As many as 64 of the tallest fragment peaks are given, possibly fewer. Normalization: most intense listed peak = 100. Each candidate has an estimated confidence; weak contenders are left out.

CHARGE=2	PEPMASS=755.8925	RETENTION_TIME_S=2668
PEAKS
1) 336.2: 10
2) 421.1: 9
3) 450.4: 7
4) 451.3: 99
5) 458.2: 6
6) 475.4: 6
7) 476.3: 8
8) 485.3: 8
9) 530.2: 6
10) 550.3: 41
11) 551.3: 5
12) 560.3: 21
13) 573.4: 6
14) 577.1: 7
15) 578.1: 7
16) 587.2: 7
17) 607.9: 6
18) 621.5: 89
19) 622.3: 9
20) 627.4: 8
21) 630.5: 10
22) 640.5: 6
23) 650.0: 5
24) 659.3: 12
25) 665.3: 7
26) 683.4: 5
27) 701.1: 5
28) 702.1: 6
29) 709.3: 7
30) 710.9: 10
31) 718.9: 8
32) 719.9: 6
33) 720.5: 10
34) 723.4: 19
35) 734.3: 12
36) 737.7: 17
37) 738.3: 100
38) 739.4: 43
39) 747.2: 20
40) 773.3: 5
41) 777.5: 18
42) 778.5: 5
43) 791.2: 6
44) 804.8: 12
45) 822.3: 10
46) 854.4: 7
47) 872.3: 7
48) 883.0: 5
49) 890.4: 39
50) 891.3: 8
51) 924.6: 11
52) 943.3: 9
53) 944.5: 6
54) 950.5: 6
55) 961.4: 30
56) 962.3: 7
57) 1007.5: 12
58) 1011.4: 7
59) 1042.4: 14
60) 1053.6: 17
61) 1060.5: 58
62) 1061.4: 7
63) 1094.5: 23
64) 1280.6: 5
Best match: DGDAVEM(+15.99)GVAVK(+304.21)
Reliability: secure
Precursor mass error: +2.3 ppm
Source protein: receptor protein-tyrosine kinase (Alk, Q7KJ08)
Position in protein: 1216-1227
Neutral mass: 1509.770 Da
Explained peaks:
y1 451.3
b5 458.2
y2 550.3
y2 M+1 551.3
y8^2 577.1
b6 587.2
y3 621.5
y3 M+1 622.3
y4 720.5
b7 734.3
parent-18^2 747.2
b8-18 773.3
y5 777.5
y5 M+1 778.5
b8 791.2
b9-18 872.3
b9 890.4
b9 M+1 891.3
y6 924.6
b10-18 943.3
b10-18 M+1 944.5
b10 961.4
b10 M+1 962.3
b11-18 1042.4
y7 1053.6
b11 1060.5
b11 M+1 1061.4

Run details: organism=Drosophila melanogaster. Sample conditions: material: larval brain; extract: streptavidin pull-down of biotinylated proteins. The proteins were cleaved with trypsin. Instrument: Orbitrap Fusion Lumos (fragmentation by CID). MS2 resolution: low (0.5 m/z tolerance).